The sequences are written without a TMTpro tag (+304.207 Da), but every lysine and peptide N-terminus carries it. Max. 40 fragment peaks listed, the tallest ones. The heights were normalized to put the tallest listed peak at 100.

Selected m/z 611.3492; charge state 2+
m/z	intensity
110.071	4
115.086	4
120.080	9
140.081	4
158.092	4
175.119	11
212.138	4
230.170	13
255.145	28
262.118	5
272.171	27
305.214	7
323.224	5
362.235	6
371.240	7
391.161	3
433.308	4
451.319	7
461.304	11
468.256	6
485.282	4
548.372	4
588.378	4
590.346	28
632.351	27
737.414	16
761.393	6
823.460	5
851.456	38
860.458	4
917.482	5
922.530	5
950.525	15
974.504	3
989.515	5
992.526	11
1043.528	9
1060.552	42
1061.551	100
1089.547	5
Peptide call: GVEFNVPR
Confidence: 0.99
Modifications: only the fixed ones; Chemical formula: C49[13C]7H89N13[15N]2O15; Monoisotopic mass: 1220.6838 Da; Precursor mass error: +0.0 ppm; Backbone bonds with an ion: 7 of 7; Neutral mass: 1220.684 Da
Ion assignments: immonium F at 120.080; y1-NH3 at 158.092; y1 at 175.119; y2-NH3 at 255.145; internal FN at 262.118; y2 at 272.171; tag ion at 305.214; b1 at 362.235; y3 at 371.240; internal EFN at 391.161; a2 at 433.308; b2 at 461.304; y4-NH3 at 468.256; y4 at 485.282; b3 at 590.346; y5 at 632.351; b4 at 737.414; y6 at 761.393; a5 at 823.460; b5 at 851.456; y7 at 860.458; a6 at 922.530; b6 at 950.525

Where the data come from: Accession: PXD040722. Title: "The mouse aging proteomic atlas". The sample was obtained from Mus musculus. Conditions of this sample: strain: C57BL/6J; genotype: wild type; mixed in run: ages 6, 15, 24 and 30 months. Digest: trypsin. Instrument: Orbitrap Fusion Lumos.